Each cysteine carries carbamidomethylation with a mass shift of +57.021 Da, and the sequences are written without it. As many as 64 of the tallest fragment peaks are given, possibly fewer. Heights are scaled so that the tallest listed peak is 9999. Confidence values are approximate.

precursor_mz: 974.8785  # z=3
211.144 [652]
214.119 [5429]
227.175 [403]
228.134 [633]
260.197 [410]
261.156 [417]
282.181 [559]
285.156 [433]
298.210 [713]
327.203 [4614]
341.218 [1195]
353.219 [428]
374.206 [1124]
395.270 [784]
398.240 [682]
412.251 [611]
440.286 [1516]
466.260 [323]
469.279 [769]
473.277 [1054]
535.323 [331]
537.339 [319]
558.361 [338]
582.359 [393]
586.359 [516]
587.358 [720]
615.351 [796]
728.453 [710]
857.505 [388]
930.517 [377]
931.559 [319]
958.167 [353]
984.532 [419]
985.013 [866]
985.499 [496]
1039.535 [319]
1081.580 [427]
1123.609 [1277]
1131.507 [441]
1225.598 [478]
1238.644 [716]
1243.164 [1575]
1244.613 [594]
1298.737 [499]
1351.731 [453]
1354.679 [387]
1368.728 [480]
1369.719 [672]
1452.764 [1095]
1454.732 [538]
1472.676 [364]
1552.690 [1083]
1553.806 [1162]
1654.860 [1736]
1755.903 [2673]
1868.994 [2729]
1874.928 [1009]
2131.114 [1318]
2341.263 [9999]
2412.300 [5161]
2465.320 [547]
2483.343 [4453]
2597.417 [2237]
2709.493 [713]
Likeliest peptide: VNLIAAPLYVITTTTLDHEEGLNALIK
Probability correct: 99%
Other contenders: -
Elemental formula: C133H220N32O41
Calculated mass: 2921.6114 Da
Error: +0.8 ppm
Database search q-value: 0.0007
Protein's organism: Nematostella vectensis
Precursor neutral mass: 2921.614 Da
Order not fixed by the main ion series: V1-N2, P7-L8, H18-E19, E20-L22, N23-L25, I26-K27
Ion assignments: int PL (211.144), b2 (214.119), int LI (227.175), int NL (228.134), y2 (260.197), int APL (282.181), int GLN (285.156), int LIA (298.210), b3 (327.203), int NLI (341.218), int IAAP (353.219), int PLY (374.206), b4 (440.286), int PLYV (473.277), y5 (558.361), b6 (582.359), int PLYVI (586.359), y8 (857.505), y18²⁺ (984.532), y10 (1123.609), y11 (1238.644), y12 (1351.731), y13 (1452.764), y14 (1553.806), y15 (1654.860), y16 (1755.903), y17 (1868.994), y19 (2131.114), y21 (2341.263), y22 (2412.300), y23-H2O (2465.320), y23 (2483.343), y25 (2709.493)

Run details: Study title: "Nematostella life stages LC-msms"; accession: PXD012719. Organism(s): Nematostella vectensis. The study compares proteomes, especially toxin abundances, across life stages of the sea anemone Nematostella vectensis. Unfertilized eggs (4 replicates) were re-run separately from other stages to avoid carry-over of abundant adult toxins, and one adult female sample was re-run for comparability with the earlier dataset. Digestion was done with trypsin. The mass spectrometer was Q Exactive. Fragment m/z values are singly charged equivalents where a charge could be assigned, and as recorded otherwise.